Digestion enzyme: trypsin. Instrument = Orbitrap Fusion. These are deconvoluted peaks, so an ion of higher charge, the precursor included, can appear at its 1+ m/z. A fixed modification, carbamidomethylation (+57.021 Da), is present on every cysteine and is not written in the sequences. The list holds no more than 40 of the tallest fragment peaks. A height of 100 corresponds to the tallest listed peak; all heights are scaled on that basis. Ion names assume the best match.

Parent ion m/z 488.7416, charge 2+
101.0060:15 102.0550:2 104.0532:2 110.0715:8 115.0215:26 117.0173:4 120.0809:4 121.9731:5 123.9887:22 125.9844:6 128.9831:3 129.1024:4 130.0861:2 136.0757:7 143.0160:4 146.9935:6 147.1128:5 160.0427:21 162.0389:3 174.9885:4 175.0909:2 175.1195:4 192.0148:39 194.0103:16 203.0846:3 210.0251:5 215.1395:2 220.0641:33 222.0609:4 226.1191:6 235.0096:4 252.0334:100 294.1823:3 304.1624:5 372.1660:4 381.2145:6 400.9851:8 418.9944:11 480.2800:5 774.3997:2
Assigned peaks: 175.1195 [y1], 304.1624 [y2], 774.3997 [y6], 203.0846 [b2], 175.0909 [a2], 102.0550 [imm(E)], 104.0532 [imm(M)]
Potential peptides:
#1 MAIELDER | 90%
PTMs: none; Elemental formula: C40H69N11O15S; Monoisotopic mass: 975.4695 Da; Precursor mass error: -0.9 ppm; Cleavages seen: 3 of 7; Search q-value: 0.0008; Neutral mass: 975.469 Da; Residues the ladder does not order: M1-A2, I3-D6